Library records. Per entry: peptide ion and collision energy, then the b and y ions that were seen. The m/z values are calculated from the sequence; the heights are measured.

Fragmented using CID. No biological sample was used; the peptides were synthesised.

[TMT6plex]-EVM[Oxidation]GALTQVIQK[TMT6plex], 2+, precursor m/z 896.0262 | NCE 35
359.213 6 b1+
376.276 59 y1+
458.281 6 b2+
473.300 6 y6++
504.334 9 y2+
593.871 9 y9++
617.418 12 y3+
662.338 3 b4+
716.487 6 y4+
733.375 6 b5+
846.459 100 b6+
945.593 12 y6+
947.507 6 b7+
1058.677 6 y7+
1075.566 6 b8+
1174.634 3 b9+
1186.736 22 y9+
1287.718 6 b10+
1333.771 6 y10+
1415.777 31 b11+
1432.839 9 y11+

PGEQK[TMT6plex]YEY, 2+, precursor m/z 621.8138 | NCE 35
182.081 2 y1+
284.124 26 b3+
311.124 3 y2+
385.224 72 b5++
412.183 21 b4+
466.756 42 b6++
474.187 8 y3+
480.255 12 y5++
531.277 100 b7++
544.777 2 y6++
573.287 2 y7++
769.441 36 b5+
831.445 30 y4+
932.504 8 b6+
959.504 19 y5+
1061.547 1 b7+
1088.546 9 y6+
1145.568 12 y7+

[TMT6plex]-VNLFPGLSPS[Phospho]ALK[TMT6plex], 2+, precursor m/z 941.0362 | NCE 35
329.239 6 b1+
376.276 18 y1+
443.282 11 b2+
456.244 2 y6++
489.360 10 y2+
541.296 2 y8++
556.366 30 b3+
560.397 18 y3+
663.357 1 y10++
703.434 100 b4+
727.395 18 y4+
776.921 2 y12++
800.487 3 b5+
824.448 13 y5+
857.508 6 b6+
911.480 10 y6+
970.592 20 b7+
1024.564 2 y7+
1057.624 39 b8+
1081.586 32 y8+
1154.677 3 b9+
1178.638 33 y9+
1325.707 3 y10+
1392.713 2 b11+
1438.791 1 y11+
1505.797 6 b12+
1552.834 2 y12+

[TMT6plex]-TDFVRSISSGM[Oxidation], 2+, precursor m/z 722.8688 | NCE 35
331.218 2 b1+
424.745 2 b5++
446.245 21 b2+
468.261 2 b6++
510.223 2 y5+
524.803 3 b7++
568.319 3 b8++
593.313 2 b3+
597.255 1 y6+
611.835 3 b9++
640.346 8 b10++
692.382 100 b4+
753.356 1 y7+
848.483 2 b5+
852.424 2 y8+
935.515 7 b6+
999.493 12 y9+
1048.599 1 b7+
1114.520 2 y10+

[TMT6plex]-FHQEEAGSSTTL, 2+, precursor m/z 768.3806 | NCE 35
377.239 3 b1+
421.229 3 y4+
486.243 14 b6++
514.298 23 b2+
558.270 40 b8++
565.283 3 y6+
601.786 20 b9++
636.320 9 y7+
642.356 11 b3+
652.309 9 b10++
702.833 100 b11++
894.405 3 y9+
900.441 20 b5+
971.478 23 b6+
1022.464 3 y10+
1028.500 11 b7+
1115.532 14 b8+
1202.564 6 b9+

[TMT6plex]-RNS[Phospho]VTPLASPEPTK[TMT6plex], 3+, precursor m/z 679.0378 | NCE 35
250.661 1 b2++
287.692 8 y3++
352.213 1 y4++
376.276 20 y1+
386.271 2 b1+
400.739 9 y5++
434.218 5 b5++
444.255 6 y6++
477.323 6 y2+
479.774 1 y7++
482.744 1 b6++
500.314 1 b2+
539.286 32 b7++
574.376 100 y3+
584.842 35 y9++
618.321 18 b9++
635.366 19 y10++
667.313 38 b3+
703.419 8 y4+
731.369 41 b11++
766.381 5 b4+
779.895 1 b12++
800.472 83 y5+
825.421 1 y13++
830.419 1 b13++
867.429 8 b5+
887.504 29 y6+
958.541 14 y7+
1071.625 1 y8+
1077.566 2 b7+
1148.603 4 b8+
1168.677 10 y9+
1235.635 3 b9+
1269.725 3 y10+